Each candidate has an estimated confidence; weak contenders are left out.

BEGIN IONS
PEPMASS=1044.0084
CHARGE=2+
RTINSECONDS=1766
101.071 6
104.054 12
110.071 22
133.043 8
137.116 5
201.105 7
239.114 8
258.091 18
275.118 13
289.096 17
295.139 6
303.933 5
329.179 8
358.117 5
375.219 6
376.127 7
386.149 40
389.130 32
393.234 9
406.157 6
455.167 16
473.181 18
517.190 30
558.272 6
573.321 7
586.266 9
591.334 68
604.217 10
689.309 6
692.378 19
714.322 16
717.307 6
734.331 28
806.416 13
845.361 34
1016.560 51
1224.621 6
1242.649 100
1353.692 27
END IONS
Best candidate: MPC[+57.0215]QSLQPEPINTPTHTK[+8.0142] - 99%
Calculated monoisotopic mass: 2086.0067 Da
Source protein: Proliferation marker protein Ki-67 (MKI67, P46013)
Location: 1005-1022
Observed mass: 2086.002 Da
Residues whose order the peaks leave open: M1-C3, P8-E9, P10-I11, P14-T15, H16-K18
Fragment assignments: 101.071 = Imm-Q | 104.054 = Imm-M | 110.071 = Imm-H | 133.043 = Imm-C(cam) | 137.116 = y1-H2O | 201.105 = a2 | 239.114 = internal-TH | 258.091 = internal-PC[+57.0215] | 289.096 = internal-C[+57.0215]Q | 329.179 = internal-QSL | 358.117 = internal-C[+57.0215]QS-H2O | 375.219 = y3-H2O | 376.127 = internal-C[+57.0215]QS | 386.149 = internal-PC[+57.0215]Q | 389.130 = b3 | 393.234 = y3 | 473.181 = internal-PC[+57.0215]QS | 517.190 = b4 | 573.321 = y5-H2O | 586.266 = internal-PC[+57.0215]QSL | 591.334 = y5 | 604.217 = b5 | 689.309 = a6 | 692.378 = y6 | 714.322 = internal-PC[+57.0215]QSLQ | 717.307 = b6 | 806.416 = y7 | 845.361 = b7 | 1016.560 = y9 | 1242.649 = y11 | 1353.692 = y12-NH3

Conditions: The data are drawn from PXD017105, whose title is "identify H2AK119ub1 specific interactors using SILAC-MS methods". This sample is of Homo sapiens origin. Enzyme: trypsin. The instrument in this experiment was Q Exactive; ions were fragmented by HCD.